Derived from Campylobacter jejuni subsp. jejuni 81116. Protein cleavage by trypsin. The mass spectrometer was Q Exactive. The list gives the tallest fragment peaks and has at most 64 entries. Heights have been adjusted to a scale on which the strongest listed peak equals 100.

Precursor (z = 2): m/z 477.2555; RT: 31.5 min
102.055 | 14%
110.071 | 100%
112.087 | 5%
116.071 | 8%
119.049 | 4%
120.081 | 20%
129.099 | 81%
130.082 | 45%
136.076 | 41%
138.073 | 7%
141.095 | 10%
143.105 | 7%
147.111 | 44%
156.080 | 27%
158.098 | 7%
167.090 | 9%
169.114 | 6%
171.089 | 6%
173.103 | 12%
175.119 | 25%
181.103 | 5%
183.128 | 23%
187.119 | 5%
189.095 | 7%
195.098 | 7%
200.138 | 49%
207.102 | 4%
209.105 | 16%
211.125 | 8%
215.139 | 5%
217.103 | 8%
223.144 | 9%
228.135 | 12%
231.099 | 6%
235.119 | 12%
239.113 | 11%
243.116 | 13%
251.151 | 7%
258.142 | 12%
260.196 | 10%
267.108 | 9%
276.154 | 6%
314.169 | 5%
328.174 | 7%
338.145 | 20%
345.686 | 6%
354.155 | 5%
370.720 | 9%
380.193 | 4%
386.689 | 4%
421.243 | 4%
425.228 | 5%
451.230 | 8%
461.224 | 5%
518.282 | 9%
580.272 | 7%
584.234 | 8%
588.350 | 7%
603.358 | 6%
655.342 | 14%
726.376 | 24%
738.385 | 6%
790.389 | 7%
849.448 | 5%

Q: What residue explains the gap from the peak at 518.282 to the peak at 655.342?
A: Peak-to-peak difference 137.060; matches histidine (H), residue mass 137.059.

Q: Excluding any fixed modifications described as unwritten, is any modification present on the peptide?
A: No modifications to list.

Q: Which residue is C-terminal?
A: K, lysine.

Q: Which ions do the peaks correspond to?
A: 147.111 = y1 +K | 276.154 = y2 +E | 518.282 = y4 +EL | 655.342 = y5 +H | 328.174 = y5^2 | 726.376 = y6 +A | 228.135 = b2 +NL | 258.142 = y2-18 | 200.138 = a2 | 338.145 = int. AHE | 380.193 = int. HEL | 451.230 = int. LAHE | 102.055 = immonium E | 110.071 = immonium H

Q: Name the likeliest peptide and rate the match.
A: NLAHELEK
Confidence in the match: 98%

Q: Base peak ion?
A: The peak at m/z 110.071 is immonium H: the immonium ion of histidine.

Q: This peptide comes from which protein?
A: Signal recognition particle receptor FtsY (ftsY, A0A5Y8YCF4), residues 182 to 189.